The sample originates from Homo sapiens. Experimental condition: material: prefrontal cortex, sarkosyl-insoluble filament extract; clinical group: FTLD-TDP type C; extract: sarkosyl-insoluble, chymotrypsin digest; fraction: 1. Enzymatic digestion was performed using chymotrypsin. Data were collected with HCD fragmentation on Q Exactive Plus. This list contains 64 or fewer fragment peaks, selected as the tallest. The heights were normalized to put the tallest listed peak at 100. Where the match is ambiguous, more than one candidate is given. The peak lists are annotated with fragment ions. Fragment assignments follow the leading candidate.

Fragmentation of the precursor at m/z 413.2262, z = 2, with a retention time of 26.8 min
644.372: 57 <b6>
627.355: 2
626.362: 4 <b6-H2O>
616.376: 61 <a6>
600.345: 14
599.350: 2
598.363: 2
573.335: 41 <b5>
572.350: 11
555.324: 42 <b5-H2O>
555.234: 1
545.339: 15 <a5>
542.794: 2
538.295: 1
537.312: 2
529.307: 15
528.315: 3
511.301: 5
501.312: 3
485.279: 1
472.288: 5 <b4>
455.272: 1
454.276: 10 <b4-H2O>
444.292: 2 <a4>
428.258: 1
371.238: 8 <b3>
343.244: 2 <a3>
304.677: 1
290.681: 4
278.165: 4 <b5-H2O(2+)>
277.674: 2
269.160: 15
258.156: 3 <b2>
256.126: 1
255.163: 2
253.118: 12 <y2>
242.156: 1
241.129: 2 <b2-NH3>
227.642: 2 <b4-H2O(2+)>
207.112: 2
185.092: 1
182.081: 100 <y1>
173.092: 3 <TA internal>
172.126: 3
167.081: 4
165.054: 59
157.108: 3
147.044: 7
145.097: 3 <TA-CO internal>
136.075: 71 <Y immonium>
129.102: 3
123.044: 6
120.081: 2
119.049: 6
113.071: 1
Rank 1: RTITTAY
Posterior probability: 0.99
Calculated monoisotopic mass: 824.4392 Da | Precursor error: -1.7 ppm | Explained intensity: 70% | Bonds covered: 5 of 6 | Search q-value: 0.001 | Measured neutral mass: 824.438 Da